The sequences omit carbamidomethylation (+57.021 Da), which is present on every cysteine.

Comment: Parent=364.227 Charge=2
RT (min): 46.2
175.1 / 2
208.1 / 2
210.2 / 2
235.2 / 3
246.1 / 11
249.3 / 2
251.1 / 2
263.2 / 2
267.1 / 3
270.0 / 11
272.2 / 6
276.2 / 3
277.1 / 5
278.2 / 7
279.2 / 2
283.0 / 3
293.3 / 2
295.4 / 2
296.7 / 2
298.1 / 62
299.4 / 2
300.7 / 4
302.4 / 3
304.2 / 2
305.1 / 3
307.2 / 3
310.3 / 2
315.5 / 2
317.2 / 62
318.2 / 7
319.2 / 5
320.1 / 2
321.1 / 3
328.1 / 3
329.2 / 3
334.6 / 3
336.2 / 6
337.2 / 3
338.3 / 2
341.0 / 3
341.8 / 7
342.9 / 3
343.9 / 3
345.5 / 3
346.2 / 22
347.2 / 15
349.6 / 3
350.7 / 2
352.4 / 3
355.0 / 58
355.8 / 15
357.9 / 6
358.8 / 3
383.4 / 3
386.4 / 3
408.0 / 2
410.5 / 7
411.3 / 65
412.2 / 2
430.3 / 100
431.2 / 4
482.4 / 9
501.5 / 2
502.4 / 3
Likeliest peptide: (fo)-VGLIAAR
Estimated confidence: 90%
Chemical formula: C32H58N10O9
Monoisotopic mass: 726.4388 Da
Explained intensity: 63%
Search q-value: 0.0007
Protein: Large ribosomal subunit protein uL2 (RPL8, P62917)
Residues: 235-241
Measured neutral mass: 726.439 Da
Matched peaks: 175.1 -> y1; 246.1 -> y2; 317.2 -> y3; 430.3 -> y4; 298.1 -> b3; 411.3 -> b4; 482.4 -> b5; 355.0 -> precursor-H2O++; 412.2 -> b4 M+1; 431.2 -> y4 M+1

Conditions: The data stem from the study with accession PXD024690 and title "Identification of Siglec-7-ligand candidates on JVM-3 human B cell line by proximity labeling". Sample: Homo sapiens. The sample: strain: JVM-3; material: cells; treatment: Siglec-7(R124A)-Fc binding-deficient control bait; extract: streptavidin pull-down of proximity-biotinylated proteins. Proteolysis: trypsin. Setup: LTQ Orbitrap Elite, CID. Low-resolution MS/MS; allow 0.5 m/z on fragment masses.